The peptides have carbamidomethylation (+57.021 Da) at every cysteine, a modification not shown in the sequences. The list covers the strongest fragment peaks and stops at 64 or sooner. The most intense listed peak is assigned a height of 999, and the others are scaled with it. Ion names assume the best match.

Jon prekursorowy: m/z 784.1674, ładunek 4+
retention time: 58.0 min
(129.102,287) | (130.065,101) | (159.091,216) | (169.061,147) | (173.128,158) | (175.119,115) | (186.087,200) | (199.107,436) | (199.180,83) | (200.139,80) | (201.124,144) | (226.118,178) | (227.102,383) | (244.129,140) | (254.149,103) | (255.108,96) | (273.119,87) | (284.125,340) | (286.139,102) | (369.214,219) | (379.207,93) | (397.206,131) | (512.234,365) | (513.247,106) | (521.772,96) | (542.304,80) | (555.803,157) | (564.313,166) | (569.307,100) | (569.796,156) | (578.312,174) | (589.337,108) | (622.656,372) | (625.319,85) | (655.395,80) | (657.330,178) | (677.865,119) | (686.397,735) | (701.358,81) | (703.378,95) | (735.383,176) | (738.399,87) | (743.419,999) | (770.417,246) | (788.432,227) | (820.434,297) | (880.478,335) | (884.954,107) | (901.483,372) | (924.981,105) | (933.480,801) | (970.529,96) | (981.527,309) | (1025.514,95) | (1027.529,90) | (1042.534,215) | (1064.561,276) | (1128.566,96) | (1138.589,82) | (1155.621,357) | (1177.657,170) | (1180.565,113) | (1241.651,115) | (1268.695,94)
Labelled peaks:
175.119  y1
379.207  y3
686.397  y6
743.419  y7
880.478  y8
981.527  y9
1128.566  y10
1241.651  y11
677.865  y12^2+
735.383  y13^2+
820.434  y15^2+
884.954  y16^2+
933.480  y17^2+
622.656  y17^3+
186.087  b2
273.119  b3
1042.534  b9
521.772  b9^2+
1155.621  b10
578.312  b10^2+
1268.695  b11
1064.561  y10-CH4SO
703.378  y13-CH4SO^2+
788.432  y15-CH4SO^2+
901.483  y17-CH4SO^2+
169.061  b2-NH3
255.108  b3-H2O
1025.514  b9-NH3
1138.589  b10-NH3
569.307  b10-H2O^2+
569.796  b10-NH3^2+
173.128  internal SL-CO
199.107  internal PE-CO
201.124  internal SL
227.102  internal PE
244.129  internal DK
284.125  internal PEG
286.139  internal GID
397.206  internal IPEG
512.234  internal PEGID
542.304  internal KWNL
625.319  internal PEGIDI
159.091  W immonium
Potential peptides: {"GQSLLDKWNLIPEGIDILM(ox)THGPPLGFR": "99%"}
PTMs: oxidation on M19
Elemental formula: C143H225N37O40S
Backbone bonds with an ion: 17 of 27
From protein: Metallophosphoesterase MPPED2 (MPPED2, Q15777)
Organism: Homo sapiens
Neutral mass: 3132.640 Da
Residues whose order the peaks leave open: G1-Q2, L4-N9, G14-I15, P23-L25, G26-F27

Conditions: Sample: Homo sapiens. Proteins were digested with trypsin. Fragmentation was carried out by HCD.